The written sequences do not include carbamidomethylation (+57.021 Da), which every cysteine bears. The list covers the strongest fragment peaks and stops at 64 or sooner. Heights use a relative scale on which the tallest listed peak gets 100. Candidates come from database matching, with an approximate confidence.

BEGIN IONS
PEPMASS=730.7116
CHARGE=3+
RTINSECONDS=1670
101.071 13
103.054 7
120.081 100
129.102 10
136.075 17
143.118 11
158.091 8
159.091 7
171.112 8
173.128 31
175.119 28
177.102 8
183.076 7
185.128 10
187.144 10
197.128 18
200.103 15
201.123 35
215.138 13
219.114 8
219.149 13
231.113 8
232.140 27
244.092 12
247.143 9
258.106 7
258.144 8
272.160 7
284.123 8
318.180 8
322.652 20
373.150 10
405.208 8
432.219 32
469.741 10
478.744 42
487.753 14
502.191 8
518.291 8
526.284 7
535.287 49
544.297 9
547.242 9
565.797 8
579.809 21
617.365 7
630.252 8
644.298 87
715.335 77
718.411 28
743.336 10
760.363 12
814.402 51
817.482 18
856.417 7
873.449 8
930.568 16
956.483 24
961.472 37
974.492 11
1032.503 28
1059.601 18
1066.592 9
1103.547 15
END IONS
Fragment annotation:
175.119: y1 +R
232.140: y2 +G
432.219: y4 +AE
547.242: y5 +D
644.298: y6 +P
322.652: y6²⁺
715.335: y7 +A
814.402: y8 +V
961.472: y9 +F
1032.503: y10 +A
1103.547: y11 +A
760.363: b7
873.449: b8 +L
974.492: b9 +T
158.091: y1-NH3
373.150: b3-NH3
502.191: b4-NH3
630.252: b6-NH3
743.336: b7-NH3
856.417: b8-NH3
956.483: b9-H2O
101.071: a1
143.118: int(GL-CO)
171.112: int(GL)
185.128: int(LA)
187.144: int(LT-CO)
197.128: int(LT-H2O)
215.138: int(LT)
219.114: int(AF)
219.149: int(FV-CO)
244.092: int(NE)
247.143: int(FV)
258.106: int(EAG)
284.123: int(APD)
318.180: int(AFV)
120.081: immonium F
Top candidate: QFNEAGLLTLAAFVAPDAEGR
Est. probability: 0.99
Elemental formula: C98H152N26O31 | Matched intensity: 64% | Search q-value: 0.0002 | Observed mass: 2189.113 Da | Order not fixed by the main ion series: Q1-L7, A18-E19

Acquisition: Peptides were generated by digestion with trypsin. Fragmentation by HCD; spectra measured on Q Exactive HF.